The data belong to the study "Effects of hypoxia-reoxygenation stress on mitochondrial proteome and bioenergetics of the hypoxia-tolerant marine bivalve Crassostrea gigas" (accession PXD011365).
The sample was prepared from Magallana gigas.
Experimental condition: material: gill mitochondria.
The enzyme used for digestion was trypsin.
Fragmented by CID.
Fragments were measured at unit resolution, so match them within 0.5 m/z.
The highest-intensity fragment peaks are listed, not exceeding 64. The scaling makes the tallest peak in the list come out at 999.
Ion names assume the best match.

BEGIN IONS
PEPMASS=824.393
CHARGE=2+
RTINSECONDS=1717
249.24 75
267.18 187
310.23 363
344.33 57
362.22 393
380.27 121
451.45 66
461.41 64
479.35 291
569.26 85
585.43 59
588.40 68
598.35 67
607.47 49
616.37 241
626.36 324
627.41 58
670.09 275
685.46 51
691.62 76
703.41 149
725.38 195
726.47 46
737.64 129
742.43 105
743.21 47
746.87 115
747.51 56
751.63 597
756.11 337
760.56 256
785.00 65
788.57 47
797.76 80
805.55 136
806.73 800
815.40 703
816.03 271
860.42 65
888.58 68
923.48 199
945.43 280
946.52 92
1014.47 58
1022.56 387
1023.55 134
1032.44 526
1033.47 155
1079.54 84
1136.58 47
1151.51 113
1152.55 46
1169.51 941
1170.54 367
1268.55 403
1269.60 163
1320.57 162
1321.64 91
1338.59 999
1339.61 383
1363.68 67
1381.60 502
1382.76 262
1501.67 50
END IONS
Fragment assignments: 310.23 -> y(2) | 569.26 -> y(5) | 626.36 -> y(6) | 725.38 -> y(7) | 888.58 -> y(8) | 945.43 -> y(9) | 1032.44 -> y(10) | 1169.51 -> y(11) | 585.43 -> y(11)^2 | 1268.55 -> y(12) | 1381.60 -> y(13) | 691.62 -> y(13)^2 | 756.11 -> y(14)^2 | 267.18 -> b(2) | 380.27 -> b(3) | 479.35 -> b(4) | 616.37 -> b(5) | 703.41 -> b(6) | 760.56 -> b(7) | 923.48 -> b(8) | 1022.56 -> b(9) | 1079.54 -> b(10) | 1136.58 -> b(11) | 1338.59 -> b(13) | 670.09 -> b(13)^2 | 1501.67 -> b(14) | 751.63 -> b(14)^2 | 1014.47 -> y(10)-H2O | 1151.51 -> y(11)-H2O | 1363.68 -> y(13)-H2O | 746.87 -> y(14)-H2O^2 | 249.24 -> b(2)-H2O | 362.22 -> b(3)-H2O | 461.41 -> b(4)-H2O | 598.35 -> b(5)-H2O | 685.46 -> b(6)-H2O | 742.43 -> b(7)-H2O | 1320.57 -> b(13)-H2O | 451.45 -> a(4) | 588.40 -> a(5) | 815.40 -> precursor-H2O^2 | 627.41 -> y(6) isotope | 726.47 -> y(7) isotope | 946.52 -> y(9) isotope | 1023.55 -> b(9) isotope | 1033.47 -> y(10) isotope | 1170.54 -> y(11) isotope | 1269.60 -> y(12) isotope | 1321.64 -> b(13)-H2O isotope | 1339.61 -> b(13) isotope | 1382.76 -> y(13) isotope
Possible identities:
1. HELVHSGYVGGSDYK: 0.99
Modifications: none
Monoisotopic mass: 1646.7689 Da
Intensity explained: 87%
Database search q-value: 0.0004